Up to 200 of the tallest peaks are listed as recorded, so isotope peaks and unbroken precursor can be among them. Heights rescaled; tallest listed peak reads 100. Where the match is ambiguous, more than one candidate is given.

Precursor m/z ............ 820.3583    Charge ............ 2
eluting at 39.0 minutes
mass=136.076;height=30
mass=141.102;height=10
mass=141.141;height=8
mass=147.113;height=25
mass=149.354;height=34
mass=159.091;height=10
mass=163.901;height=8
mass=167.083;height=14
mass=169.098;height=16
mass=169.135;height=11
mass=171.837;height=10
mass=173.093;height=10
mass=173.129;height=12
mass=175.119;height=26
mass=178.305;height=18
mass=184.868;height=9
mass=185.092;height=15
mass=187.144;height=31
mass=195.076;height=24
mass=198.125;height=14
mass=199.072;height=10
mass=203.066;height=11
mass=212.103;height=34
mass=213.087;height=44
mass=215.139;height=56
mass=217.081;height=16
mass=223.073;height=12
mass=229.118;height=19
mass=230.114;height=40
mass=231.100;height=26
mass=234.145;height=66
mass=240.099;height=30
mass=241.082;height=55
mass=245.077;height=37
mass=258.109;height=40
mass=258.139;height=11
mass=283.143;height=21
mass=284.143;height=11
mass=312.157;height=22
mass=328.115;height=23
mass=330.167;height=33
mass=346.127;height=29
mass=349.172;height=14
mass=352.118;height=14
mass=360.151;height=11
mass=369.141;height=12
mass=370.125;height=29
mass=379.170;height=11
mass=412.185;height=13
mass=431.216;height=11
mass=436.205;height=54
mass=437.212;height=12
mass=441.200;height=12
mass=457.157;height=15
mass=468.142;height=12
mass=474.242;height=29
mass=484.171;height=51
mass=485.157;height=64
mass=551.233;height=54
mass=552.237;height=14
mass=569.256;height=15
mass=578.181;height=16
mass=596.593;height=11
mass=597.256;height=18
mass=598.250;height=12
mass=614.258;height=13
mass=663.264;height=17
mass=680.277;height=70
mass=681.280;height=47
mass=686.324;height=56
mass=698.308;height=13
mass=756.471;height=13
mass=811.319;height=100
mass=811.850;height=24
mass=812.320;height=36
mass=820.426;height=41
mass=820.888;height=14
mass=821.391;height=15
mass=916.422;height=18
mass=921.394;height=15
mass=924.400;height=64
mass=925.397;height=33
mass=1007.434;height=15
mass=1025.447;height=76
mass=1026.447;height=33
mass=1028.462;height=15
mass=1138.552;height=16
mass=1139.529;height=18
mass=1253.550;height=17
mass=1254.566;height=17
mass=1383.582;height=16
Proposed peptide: QEEDLTLMEDSN(deam)SK (confidence 0.99)
PTMs: deamidation on N12 | Calculated monoisotopic mass: 1638.6931 Da | Precursor error: +5.5 ppm | Bond coverage: 11 of 13 | Neutral mass: 1638.702 Da
Peak identities:
- 811.319: y7
- 1025.447: y9
- 680.277: y6
- 234.145: y2
- 924.400: y8
- 485.157: b4-NH3
- 215.139: int(LT)
- 241.082: b2-NH3
- 551.233: y5
- 436.205: y4
- 484.171: b4-H2O
- 681.280: y6 13C
- 258.109: b2
- 230.114: a2
- 245.077: int(ED)
- 812.320: y7 13C
- 925.397: y8 13C
- 330.167: int(DLT)
- 1026.447: y9 13C
- 187.144: int(LT-CO)
- 240.099: b2-H2O
- 370.125: b3-NH3
- 147.113: y1
- 811.850: parent-NH3(2+)
- 312.157: int(DLT-H2O)
- 229.118: int(DL)
- 597.256: b5-H2O
- 1253.550: y11
- 217.081: int(ED-CO)
- 1007.434: y9-H2O
- 349.172: y3
- 552.237: y5 13C
- 698.308: b6-H2O
- 437.212: y4 13C
- 369.141: b3-H2O
- 203.066: int(DS)

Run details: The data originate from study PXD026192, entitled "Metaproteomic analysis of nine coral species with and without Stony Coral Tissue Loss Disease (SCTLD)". Sample details: organism: Pseudodiploria clivosa; material: coral nubbin (tissue with skeleton). Digested with trypsin. For these measurements the instrument was Orbitrap Fusion Lumos.